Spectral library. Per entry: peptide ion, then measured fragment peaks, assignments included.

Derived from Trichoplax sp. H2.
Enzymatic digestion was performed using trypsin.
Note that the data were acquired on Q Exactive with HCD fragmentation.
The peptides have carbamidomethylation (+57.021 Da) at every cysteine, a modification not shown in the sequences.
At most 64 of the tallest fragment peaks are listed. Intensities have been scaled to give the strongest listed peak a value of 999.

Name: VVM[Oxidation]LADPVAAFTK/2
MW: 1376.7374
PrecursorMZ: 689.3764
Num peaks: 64
96.757 374
120.081 999 imm F
129.102 220 y(1)-H2O
136.075 250
147.113 236 y(1)
155.082 53
158.092 54
159.112 55
166.086 213
169.134 192 int. PV-CO
171.112 65
171.149 710 a(2)
175.119 250
185.128 65 int. LA
197.128 57 int. PV
199.144 532 b(2)
201.122 59
205.096 73
215.139 99
227.176 53
233.132 501 int. M[Oxidation]L-CO
247.111 201 int. VM[Oxidation]
248.160 220 y(2)
261.126 536 int. M[Oxidation]L
262.150 302
268.163 55 int. PVA
275.106 97
282.180 63 b(3)-CH4SO
332.163 226 int. M[Oxidation]LA
339.201 84 int. PVAA
342.177 81
346.178 849 b(3)
360.194 102 int. VM[Oxidation]L
377.175 78
383.193 91 int. ADPV
395.229 181 y(3)
410.239 92
431.228 76 int. VM[Oxidation]LA
447.190 184 int. M[Oxidation]LAD
455.259 84
459.263 84 b(4)
466.261 60 y(4)
526.296 177
527.308 58
537.302 226 y(5)
558.308 170 y(11)-CH4SO++
583.319 389
590.311 82 y(11)++
657.375 62 precursor-CH4SO++
672.327 180
696.400 92
733.420 842 y(7)
768.315 107
809.492 163
810.480 56
848.446 477 y(8)
867.380 105
919.481 637 y(9)
922.570 58
1032.571 546 y(10)
1071.448 57
1115.600 77 y(11)-CH4SO
1179.605 72 y(11)
1379.792 53
Estimated confidence: 0.99

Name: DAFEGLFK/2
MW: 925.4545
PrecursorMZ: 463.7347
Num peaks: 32
70.066 56
72.082 141
73.047 47
77.884 25
84.045 60 imm E-H2O
84.081 154 imm K-NH3
86.097 381 imm L/I
86.101 23
88.040 36 a(1)
92.384 26
96.758 158
120.081 999 imm F
129.102 165 y(1)-H2O
130.086 61 y(1)-NH3
136.075 48
139.335 28
141.065 65
147.113 155 y(1)
159.076 778 a(2)
187.071 181 b(2)
239.176 26
277.117 56 int. FE
278.992 30
294.180 185 y(2)
305.342 26
334.141 39 b(3)
359.028 36
360.030 44
407.260 34 y(3)
593.328 166 y(5)
740.391 62 y(6)
786.550 29
Estimated confidence: 0.99